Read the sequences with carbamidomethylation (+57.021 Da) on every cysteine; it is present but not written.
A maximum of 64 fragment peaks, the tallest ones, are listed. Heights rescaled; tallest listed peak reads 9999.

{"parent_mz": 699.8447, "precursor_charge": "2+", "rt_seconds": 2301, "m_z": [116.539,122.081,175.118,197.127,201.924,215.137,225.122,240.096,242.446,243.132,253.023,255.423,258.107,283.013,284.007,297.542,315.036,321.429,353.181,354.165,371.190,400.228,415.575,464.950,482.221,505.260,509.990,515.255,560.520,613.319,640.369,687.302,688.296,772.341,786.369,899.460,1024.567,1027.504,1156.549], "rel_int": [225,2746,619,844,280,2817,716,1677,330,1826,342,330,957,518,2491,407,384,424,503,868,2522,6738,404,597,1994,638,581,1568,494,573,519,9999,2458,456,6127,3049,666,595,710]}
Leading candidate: EIEQLVGDDPQR
Confidence: almost certain
Formula: C58H95N17O23; Mass error: -2.7 ppm; Matched intensity: 73%; Organism: Homo sapiens; Neutral mass: 1397.675 Da
Peak annotations: y1 = 175.12; a2 = 215.14; b2-H2O = 225.12; int(EQ-H2O) = 240.10; b2 = 243.13; int(EQ) = 258.11; int(IEQ-H2O) = 353.18; b3-H2O = 354.17; int(IEQ) = 371.19; y3 = 400.23; b4-H2O = 482.22; y4 = 515.26; b5 = 613.32; y6 = 687.30; y7 = 786.37; y8 = 899.46; y9 = 1027.50; y10 = 1156.55

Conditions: This one is from Homo sapiens. Enzymatic digestion was performed using trypsin. Fragmentation type: HCD.